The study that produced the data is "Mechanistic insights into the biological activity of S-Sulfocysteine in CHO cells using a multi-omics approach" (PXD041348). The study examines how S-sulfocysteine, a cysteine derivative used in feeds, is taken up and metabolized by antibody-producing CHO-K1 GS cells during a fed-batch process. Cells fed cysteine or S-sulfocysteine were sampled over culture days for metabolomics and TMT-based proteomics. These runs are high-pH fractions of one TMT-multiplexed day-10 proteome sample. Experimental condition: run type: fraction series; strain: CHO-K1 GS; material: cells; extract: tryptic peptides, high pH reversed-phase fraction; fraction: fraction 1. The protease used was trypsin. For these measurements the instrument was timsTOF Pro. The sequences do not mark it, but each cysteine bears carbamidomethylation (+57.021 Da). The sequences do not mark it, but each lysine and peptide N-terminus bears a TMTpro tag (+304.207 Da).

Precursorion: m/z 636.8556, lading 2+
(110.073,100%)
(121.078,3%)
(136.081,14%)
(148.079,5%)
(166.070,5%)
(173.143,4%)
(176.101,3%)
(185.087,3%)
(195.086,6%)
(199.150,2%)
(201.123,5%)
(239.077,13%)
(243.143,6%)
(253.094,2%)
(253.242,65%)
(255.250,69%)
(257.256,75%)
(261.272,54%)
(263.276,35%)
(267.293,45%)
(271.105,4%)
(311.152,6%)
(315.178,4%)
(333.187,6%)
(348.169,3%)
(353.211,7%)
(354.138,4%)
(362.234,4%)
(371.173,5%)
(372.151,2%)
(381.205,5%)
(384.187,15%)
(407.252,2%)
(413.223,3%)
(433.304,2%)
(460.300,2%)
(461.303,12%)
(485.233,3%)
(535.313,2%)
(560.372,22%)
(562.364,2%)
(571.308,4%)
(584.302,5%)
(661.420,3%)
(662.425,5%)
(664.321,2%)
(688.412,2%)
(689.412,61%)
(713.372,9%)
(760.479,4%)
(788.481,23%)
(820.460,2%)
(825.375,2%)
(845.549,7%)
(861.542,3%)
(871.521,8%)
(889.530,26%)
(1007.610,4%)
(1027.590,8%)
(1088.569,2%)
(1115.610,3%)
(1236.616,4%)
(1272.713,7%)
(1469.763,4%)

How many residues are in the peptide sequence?
The peptide is 9 residues long.

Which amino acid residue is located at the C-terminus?
Leucine or isoleucine (L/I)

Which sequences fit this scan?
GVVEVTHDL [99%]

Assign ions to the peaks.
110.073 [H immonium] | 689.412 [b4+] | 889.530 [b6+] | 788.481 [b5+] | 560.372 [b3+] | 384.187 [y3+] | 461.303 [b2+] | 871.521 [b6-H2O+] | 1272.713 [p+] | 584.302 [y5+] | 571.308 [b8++] | 354.138 [int THD] | 362.234 [b1+] | 661.420 [a4+] | 485.233 [y4+] | 348.169 [y6-H2O++] | 433.304 [a2+]